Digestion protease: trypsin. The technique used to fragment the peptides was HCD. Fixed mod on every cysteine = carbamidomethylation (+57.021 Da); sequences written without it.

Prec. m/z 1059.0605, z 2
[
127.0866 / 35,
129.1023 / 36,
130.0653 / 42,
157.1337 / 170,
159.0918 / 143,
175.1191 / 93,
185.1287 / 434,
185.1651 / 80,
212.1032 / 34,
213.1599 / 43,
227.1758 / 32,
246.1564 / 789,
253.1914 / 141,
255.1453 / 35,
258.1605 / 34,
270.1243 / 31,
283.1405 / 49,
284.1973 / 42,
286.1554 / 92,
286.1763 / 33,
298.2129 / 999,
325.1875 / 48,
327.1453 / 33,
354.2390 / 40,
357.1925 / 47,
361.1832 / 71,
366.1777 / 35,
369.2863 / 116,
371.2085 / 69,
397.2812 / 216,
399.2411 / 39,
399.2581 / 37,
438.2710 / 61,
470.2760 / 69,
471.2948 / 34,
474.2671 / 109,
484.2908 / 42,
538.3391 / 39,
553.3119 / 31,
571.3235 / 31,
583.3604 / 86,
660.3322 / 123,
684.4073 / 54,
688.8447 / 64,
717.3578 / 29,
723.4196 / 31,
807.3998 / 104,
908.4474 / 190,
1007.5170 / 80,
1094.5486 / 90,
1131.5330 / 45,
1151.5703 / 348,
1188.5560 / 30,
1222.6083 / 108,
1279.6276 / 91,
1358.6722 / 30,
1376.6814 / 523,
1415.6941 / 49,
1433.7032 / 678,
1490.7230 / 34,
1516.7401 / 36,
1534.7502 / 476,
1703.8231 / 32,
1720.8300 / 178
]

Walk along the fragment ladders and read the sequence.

Precursor at m/z 1059.0605 and 2+, hence neutral mass 2116.106 Da.

We read the y series from the C-terminus, starting from water plus a proton (19.018):
y1 175.1191: +156.1013 = R
y2 246.1564: +71.0373 = A
y3 361.1832: +115.0268 = D
y4 474.2671: +113.0839 = L/I
y(n) 660.3322: +186.0651 = tentatively W, or A + D, or E + G, order unknown
y(n) 807.3998: +147.0676 = F
y(n) 908.4474: +101.0476 = T
y(n) 1007.5170: +99.0696 = V
y(n) 1094.5486: +87.0316 = S
y(n) 1151.5703: +57.0217 = G
y(n) 1222.6083: +71.0380 = A
y(n) 1279.6276: +57.0193 = G
y(n) 1376.6814: +97.0538 = P
y(n) 1433.7032: +57.0218 = G
y(n) 1534.7502: +101.0470 = T
y(n) 1720.8300: +186.0798 = W
Gap from the last y ion to MH+: 396.28 = an unassigned stretch

Start at 1.007 (a proton) and follow the b series from the N-terminus:
b2 185.1287: +184.1214 = tentatively A + L/I, order unknown
b3 298.2129: +113.0842 = L/I
b4 397.2812: +99.0683 = V
b5 583.3604: +186.0792 = W
b6 684.4073: +101.0469 = T

Combined: [184.1214 Da]LVWTGPGAGSVTF[186.0651 Da]LDAR. These steps give only the mass of each gap. Each L may be isoleucine.

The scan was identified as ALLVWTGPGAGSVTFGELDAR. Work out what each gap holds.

AL weighs 184.121, for the gap of 184.1214.
GE weighs 186.064, for the gap of 186.0651.
Its calculated mass is 2116.095 Da, and the precursor gives 2116.106.

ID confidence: almost certain, 99%
Peak labels: 157.1337 is a2; 159.0918 is imm W; 175.1191 is y1; 185.1287 is b2; 185.1651 is internal LV-28; 212.1032 is internal GPG; 213.1599 is internal LV; 227.1758 is internal LL; 246.1564 is y2; 258.1605 is internal VW-28; 283.1405 is internal GPGA; 286.1554 is internal VW; 298.2129 is b3; 361.1832 is y3; 369.2863 is a4; 397.2812 is b4; 399.2411 is internal LVW; 474.2671 is y4; 583.3604 is b5; 660.3322 is y6; 684.4073 is b6; 688.8447 is y14^2+; 717.3578 is y15^2+; 723.4196 is b7-18; 807.3998 is y7; 908.4474 is y8; 1007.5170 is y9; 1094.5486 is y10; 1151.5703 is y11; 1222.6083 is y12; 1279.6276 is y13; 1358.6722 is y14-18; 1376.6814 is y14; 1415.6941 is y15-18; 1433.7032 is y15; 1516.7401 is y16-18; 1534.7502 is y16; 1720.8300 is y17